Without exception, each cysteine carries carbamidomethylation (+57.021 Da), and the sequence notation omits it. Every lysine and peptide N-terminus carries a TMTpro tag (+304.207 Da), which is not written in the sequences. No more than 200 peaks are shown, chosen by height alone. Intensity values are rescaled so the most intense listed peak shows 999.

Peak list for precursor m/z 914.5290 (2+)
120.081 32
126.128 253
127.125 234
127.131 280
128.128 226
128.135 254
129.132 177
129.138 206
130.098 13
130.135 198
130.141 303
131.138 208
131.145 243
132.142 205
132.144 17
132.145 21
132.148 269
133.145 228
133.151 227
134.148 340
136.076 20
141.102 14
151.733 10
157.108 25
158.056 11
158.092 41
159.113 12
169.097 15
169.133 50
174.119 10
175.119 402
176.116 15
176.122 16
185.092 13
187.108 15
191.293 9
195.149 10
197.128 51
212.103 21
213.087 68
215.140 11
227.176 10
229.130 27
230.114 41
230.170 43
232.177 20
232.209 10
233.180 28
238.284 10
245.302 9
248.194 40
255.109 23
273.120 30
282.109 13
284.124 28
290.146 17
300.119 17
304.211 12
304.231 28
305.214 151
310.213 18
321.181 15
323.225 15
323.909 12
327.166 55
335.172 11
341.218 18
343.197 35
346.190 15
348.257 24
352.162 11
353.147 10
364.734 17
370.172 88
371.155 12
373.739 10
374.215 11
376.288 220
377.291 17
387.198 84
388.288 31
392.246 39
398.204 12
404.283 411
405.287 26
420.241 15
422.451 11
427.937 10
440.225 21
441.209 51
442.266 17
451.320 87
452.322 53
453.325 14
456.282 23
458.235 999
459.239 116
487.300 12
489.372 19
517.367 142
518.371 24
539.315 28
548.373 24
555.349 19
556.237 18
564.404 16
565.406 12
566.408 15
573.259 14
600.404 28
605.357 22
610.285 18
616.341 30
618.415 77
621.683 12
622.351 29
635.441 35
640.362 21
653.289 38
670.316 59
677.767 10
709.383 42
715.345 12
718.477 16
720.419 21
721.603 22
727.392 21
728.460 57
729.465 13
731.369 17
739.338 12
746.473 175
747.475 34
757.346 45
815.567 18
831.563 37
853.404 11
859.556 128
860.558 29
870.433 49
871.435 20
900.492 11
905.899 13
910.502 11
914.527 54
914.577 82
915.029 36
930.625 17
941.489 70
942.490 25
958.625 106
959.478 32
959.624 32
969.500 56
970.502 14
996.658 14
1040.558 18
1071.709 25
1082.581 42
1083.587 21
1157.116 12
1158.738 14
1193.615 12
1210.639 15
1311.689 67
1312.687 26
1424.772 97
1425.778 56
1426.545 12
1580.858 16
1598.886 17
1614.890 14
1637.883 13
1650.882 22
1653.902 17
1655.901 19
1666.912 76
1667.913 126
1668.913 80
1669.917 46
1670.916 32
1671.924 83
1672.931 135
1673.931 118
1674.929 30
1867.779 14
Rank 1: VLTQLVLSPDAPDR, probability 99%
Modifications: only the fixed ones; Elemental formula: C75[13C]7H139N19[15N]2O25; Calculated monoisotopic mass: 1827.0427 Da; Explained intensity: 77%; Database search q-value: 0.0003; Protein: RNA polymerase II subunit A C-terminal domain phosphatase (Ctdp1, A0A0G2K0J7); Position in protein: 727-740; Protein's organism: Rattus norvegicus; Residues the ladder does not order: none
Labelled peaks: 175.119 y1 | 290.146 y2 | 387.198 y3 | 458.235 y4 | 573.259 y5 | 670.316 y6 | 757.346 y7 | 870.433 y8 | 969.500 y9 | 1082.581 y10 | 1210.639 y11 | 1311.689 y12 | 1424.772 y13 | 404.283 b1 | 517.367 b2 | 618.415 b3 | 746.473 b4 | 859.556 b5 | 958.625 b6 | 1071.709 b7 | 1158.738 b8 | 157.108 y1-H2O | 158.092 y1-NH3 | 273.120 y2-NH3 | 370.172 y3-NH3 | 440.225 y4-H2O | 441.209 y4-NH3 | 556.237 y5-NH3 | 653.289 y6-NH3 | 739.338 y7-H2O | 853.404 y8-NH3 | 1193.615 y11-NH3 | 600.404 b3-H2O | 728.460 b4-H2O | 376.288 a1 | 489.372 a2 | 718.477 a4 | 831.563 a5 | 930.625 a6 | 914.527 p++ | 141.102 internal-AP-CO | 169.097 internal-AP | 185.092 internal-SP | 197.128 internal-LT-H2O | 212.103 internal-TQ-H2O | 213.087 internal-PD | 215.140 internal-LT | 230.114 internal-TQ | 282.109 internal-SPD-H2O | 284.124 internal-PDA | 300.119 internal-SPD | 341.218 internal-QLV | 343.197 internal-LTQ | 371.155 internal-SPDA | 442.266 internal-TQLV | 456.282 internal-LTQL | 305.214 intact tag | 126.128 reporter | 127.125 reporter | 127.131 reporter | 128.128 reporter | 128.135 reporter | 129.132 reporter | 129.138 reporter | 130.135 reporter | 130.141 reporter | 131.138 reporter | 131.145 reporter | 132.142 reporter | 132.144 reporter | 132.145 reporter | 132.148 reporter | 133.145 reporter | 133.151 reporter | 134.148 reporter | 176.122 y1 isotope | 377.291 a1 isotope | 405.287 b1 isotope | 459.239 y4 isotope | 518.371 b2 isotope | 729.465 b4-H2O isotope | 747.475 b4 isotope | 860.558 b5 isotope | 871.435 y8 isotope | 915.029 p++ isotope | 959.624 b6 isotope | 970.502 y9 isotope | 1083.587 y10 isotope | 1312.687 y12 isotope | 1425.778 y13 isotope

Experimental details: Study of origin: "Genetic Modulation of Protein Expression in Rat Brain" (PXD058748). Material from Rattus norvegicus was analysed. Conditions of this sample: material: whole brain. Protein digestion was performed with trypsin. Fragmentation: HCD; instrument: Orbitrap Fusion.